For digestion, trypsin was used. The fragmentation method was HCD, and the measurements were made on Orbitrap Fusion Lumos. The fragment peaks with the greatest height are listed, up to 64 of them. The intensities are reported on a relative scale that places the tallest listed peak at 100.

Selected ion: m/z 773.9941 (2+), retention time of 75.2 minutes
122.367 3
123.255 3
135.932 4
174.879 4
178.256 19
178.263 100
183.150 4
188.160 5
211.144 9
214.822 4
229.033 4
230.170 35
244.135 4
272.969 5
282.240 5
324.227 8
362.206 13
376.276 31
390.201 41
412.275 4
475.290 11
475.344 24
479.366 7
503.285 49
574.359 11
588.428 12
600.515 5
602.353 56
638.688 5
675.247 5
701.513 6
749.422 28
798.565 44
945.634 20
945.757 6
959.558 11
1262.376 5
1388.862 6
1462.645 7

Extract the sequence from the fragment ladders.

With a charge of 2+, the precursor at m/z 773.9941 amounts to 1545.974 Da as a neutral molecule.

y ladder (C-terminus first), start = water + proton (19.018):
y1 376.276: +357.258 = K(+229.16)
y2 475.344: +99.068 = V
y3 588.428: +113.084 = L/I
y4 701.513: +113.085 = L/I
y5 798.565: +97.052 = P
y6 945.634: +147.069 = F
Step from the last y ion to MH+: 601.35 = a gap, not read here

The b-ion series, read from the N-terminus, with a start of 1.007 (one proton):
b1 390.201: +389.194 = C(+57.02) with the terminal +229.16
b2 503.285: +113.084 = L/I
b3 602.353: +99.068 = V
b4 749.422: +147.069 = F
b6 959.558: +210.136 = maybe L/I + P; order not shown
Step from the final b ion to the whole peptide (MH+ - H2O): 569.41 = a gap, not read here

Peptide: [+229.1629]-C[+57.0215]LVFPLIVK[+229.1629] | calculated mass: 1545.972 Da. These steps cannot tell L from I.

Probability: 0.99
Labelled peaks:
| m/z | ion |
|---|---|
| 376.276 | y1 |
| 475.344 | y2 |
| 588.428 | y3 |
| 701.513 | y4 |
| 798.565 | y5 |
| 945.634 | y6 |
| 390.201 | b1 |
| 503.285 | b2 |
| 602.353 | b3 |
| 749.422 | b4 |
| 959.558 | b6 |
| 362.206 | a1 |
| 475.290 | a2 |
| 574.359 | a3 |
| 183.150 | PL-CO internal |
| 211.144 | PL internal |
| 324.227 | PLI internal |
| 230.170 | intact tag |